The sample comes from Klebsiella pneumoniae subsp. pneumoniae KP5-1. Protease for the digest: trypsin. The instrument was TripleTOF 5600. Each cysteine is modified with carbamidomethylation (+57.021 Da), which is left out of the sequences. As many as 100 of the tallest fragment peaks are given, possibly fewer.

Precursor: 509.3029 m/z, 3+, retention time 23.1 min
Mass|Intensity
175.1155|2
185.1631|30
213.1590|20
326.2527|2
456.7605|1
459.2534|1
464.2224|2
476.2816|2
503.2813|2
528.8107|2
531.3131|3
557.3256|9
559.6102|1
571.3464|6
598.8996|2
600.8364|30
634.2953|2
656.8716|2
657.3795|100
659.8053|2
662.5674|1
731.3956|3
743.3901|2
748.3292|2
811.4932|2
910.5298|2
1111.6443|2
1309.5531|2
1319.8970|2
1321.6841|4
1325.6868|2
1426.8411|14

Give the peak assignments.
y1 +R 175.1155
y5 571.3464
y9++ 528.8107
y10++ +G 557.3256
y11++ +S 600.8364
y12++ +L 657.3795
y13 +I 1426.8411
y13+++ 476.2816
b2 +VI 213.1590
b3 +L 326.2527
y7-NH3 811.4932
y8-NH3 910.5298
a2 185.1631

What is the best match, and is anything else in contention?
{"VILSGEVTRPVTVR": "confident, 99%"}